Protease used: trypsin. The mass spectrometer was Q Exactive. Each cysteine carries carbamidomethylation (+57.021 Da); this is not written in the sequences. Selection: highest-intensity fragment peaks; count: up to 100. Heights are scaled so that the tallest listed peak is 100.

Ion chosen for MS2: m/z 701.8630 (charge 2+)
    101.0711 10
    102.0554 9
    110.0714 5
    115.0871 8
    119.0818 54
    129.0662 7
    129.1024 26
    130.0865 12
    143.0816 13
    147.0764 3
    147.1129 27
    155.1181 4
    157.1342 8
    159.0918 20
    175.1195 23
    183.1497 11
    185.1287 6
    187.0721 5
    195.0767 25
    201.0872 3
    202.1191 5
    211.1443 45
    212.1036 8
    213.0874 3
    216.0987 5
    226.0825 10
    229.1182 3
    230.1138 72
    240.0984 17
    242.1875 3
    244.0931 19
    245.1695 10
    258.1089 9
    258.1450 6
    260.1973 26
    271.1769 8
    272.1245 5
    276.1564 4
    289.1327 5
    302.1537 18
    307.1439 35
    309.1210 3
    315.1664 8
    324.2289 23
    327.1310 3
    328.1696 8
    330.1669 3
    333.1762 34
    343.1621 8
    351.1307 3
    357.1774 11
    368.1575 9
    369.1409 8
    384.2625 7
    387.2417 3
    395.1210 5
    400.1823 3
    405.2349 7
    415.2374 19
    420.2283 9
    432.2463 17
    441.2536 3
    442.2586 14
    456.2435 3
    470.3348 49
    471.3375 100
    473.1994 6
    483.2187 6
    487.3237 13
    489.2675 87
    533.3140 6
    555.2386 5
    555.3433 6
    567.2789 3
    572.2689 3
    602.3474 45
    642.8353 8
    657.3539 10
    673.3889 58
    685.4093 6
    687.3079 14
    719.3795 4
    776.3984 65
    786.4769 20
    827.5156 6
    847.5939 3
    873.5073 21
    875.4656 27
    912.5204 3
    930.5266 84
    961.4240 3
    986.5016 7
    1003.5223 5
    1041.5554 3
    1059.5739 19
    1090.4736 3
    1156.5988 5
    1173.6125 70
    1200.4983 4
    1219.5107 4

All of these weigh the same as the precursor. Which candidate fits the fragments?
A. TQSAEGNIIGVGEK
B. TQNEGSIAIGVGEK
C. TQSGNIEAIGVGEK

The answer is B. Series b and y, matched ions: 9 for A, 14 for B and 9 for C.

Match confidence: 99%
Fragment annotation:
489.2675 → y5
930.5266 → y10
230.1138 → b2
1173.6125 → y12
673.3889 → y7
602.3474 → y6
333.1762 → y3
147.1129 → y1
129.1024 → y1-H2O
873.5073 → y9
786.4769 → y8
1059.5739 → y11
432.2463 → y4
130.0865 → y1-NH3
101.0711 → imm. Q
102.0554 → imm. E
212.1036 → b2-H2O
343.1621 → int GVGE
315.1664 → y3-H2O
473.1994 → b4
258.1450 → y2-H2O
202.1191 → a2
276.1564 → y2
213.0874 → b2-NH3
327.1310 → b3-NH3
912.5204 → y10-H2O
1041.5554 → y11-H2O
Another precursor seems to contribute: AAEQQVGGELICK (2+, m/z 701.86): b2 143.0816, b3 272.1245, y2 307.1439, b4 400.1823, y3 420.2283, y4 533.3140, y6 719.3795, y7 776.3984, y8 875.4656, y9 1003.5223